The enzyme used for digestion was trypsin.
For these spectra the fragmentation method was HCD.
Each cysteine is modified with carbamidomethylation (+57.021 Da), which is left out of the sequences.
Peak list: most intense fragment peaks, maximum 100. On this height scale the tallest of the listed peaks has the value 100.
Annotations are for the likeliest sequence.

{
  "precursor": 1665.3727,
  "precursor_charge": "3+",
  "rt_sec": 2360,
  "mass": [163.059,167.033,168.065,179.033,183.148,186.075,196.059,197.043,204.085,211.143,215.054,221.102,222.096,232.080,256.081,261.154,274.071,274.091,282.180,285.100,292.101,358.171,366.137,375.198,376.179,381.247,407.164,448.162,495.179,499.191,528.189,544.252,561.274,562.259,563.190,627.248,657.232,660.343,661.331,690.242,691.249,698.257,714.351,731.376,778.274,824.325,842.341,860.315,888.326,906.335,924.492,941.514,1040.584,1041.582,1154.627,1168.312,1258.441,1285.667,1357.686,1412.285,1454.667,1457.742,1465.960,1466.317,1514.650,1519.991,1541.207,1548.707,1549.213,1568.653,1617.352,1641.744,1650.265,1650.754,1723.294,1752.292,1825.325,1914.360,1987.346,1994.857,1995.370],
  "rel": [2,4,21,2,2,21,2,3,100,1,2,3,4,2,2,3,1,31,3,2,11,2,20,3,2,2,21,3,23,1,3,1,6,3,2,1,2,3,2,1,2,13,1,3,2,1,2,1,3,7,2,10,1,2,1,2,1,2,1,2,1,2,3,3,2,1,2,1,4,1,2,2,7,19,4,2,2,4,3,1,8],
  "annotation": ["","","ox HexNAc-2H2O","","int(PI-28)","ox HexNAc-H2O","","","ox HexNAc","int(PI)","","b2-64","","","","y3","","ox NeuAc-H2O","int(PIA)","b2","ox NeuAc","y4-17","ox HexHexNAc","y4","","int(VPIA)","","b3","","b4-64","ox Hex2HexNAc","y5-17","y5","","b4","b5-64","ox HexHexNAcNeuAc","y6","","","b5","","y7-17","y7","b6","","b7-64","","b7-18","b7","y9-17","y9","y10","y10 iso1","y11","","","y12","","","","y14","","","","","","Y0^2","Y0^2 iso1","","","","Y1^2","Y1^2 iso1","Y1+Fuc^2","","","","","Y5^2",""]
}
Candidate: M[Oxidation]HYDQSQPPYYN[Glycan:HexNAc4Hex4Fuc1NeuAc1]VTAMNVPIAVWNGGK (prob. 90%)
Chemical formula: C212H321N41O93S2
Calculated mass: 4993.1091 Da
Bonds covered: 16 of 26
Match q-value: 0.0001
Observed mass: 4993.096 Da
Stretches of unproven order: M1-H2, P8-V13, T14-A15, P19-I20, G25-K27